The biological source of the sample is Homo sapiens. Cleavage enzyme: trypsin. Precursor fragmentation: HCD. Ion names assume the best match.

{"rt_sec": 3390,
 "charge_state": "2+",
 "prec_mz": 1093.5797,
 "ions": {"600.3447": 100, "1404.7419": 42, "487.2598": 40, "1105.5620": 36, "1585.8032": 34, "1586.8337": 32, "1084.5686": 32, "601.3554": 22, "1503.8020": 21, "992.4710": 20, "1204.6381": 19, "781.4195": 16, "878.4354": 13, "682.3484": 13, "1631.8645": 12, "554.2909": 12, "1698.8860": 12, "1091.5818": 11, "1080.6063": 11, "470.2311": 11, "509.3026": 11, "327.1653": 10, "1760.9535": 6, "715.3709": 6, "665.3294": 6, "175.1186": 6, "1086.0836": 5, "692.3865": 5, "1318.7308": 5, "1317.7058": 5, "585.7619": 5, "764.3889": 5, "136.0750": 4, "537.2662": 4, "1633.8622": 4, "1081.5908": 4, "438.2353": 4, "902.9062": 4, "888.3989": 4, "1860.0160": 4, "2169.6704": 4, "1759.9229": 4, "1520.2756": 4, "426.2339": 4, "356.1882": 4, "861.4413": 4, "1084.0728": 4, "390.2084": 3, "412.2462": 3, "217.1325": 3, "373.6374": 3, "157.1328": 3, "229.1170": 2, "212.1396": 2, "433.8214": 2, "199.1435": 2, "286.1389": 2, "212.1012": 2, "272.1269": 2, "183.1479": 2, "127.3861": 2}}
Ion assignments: [(175.1186, "y1+ +R"), (390.2084, "y3+ +TN"), (487.2598, "y4+ +P"), (600.3447, "y5+ +L"), (715.3709, "y6+ +D"), (878.4354, "y7+ +Y"), (992.4710, "y8+ +N"), (1105.5620, "y9+ +I"), (1204.6381, "y10+ +V"), (1317.7058, "y11+ +L"), (1404.7419, "y12+ +S"), (1503.8020, "y13+ +V"), (1631.8645, "y14+ +Q"), (1759.9229, "y15+ +Q"), (1081.5908, "b10+"), (470.2311, "y4-NH3+"), (537.2662, "b5-H2O+"), (665.3294, "b6-H2O+"), (764.3889, "b7-H2O+"), (1084.5686, "prec-H2O++"), (229.1170, "int(ID)"), (426.2339, "int(LPTN)"), (136.0750, "immonium Y")]
Candidates, best first:
1. (+42.01)-GIDVQQVSLVINYDLPTNR	fairly high, 90%
Calculated mass: 2185.1379 Da | Mass error: +3.2 ppm | Cleavages seen: 14 of 18 | Neutral mass: 2185.145 Da | Order not shown by the fragments: G1-V4, T17-N18